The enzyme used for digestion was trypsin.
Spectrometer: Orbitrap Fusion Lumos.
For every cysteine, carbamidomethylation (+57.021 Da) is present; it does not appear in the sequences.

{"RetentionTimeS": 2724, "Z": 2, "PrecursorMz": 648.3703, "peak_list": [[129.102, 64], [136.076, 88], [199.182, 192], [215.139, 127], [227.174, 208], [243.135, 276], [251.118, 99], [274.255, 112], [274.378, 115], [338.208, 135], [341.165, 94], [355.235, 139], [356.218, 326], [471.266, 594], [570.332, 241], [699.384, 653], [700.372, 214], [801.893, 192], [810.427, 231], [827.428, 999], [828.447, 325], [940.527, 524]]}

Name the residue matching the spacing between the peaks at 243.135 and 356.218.
The spacing comes out at 113.083. That corresponds to leucine or isoleucine (L/I), residue mass 113.084.

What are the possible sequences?
ELLIQEVPAQR [99%]

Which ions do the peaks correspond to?
internal-LL-CO at 199.182, a2 at 215.139, internal-LL at 227.174, b2 at 243.135, b3-H2O at 338.208, internal-LIQ at 355.235, b3 at 356.218, y4 at 471.266, y5 at 570.332, y6 at 699.384, y7 at 827.428, y8 at 940.527

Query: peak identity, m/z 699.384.
The annotation at m/z 699.384 is y6, which stands for the last 6 residues (EVPAQR), charge 1+.

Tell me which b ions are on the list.
b2 and b3.

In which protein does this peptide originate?
Precocious dissociation of sisters 5, isoform A (pds5, A1Z8S6), residues 812 to 822.

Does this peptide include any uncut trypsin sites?
Count: 0.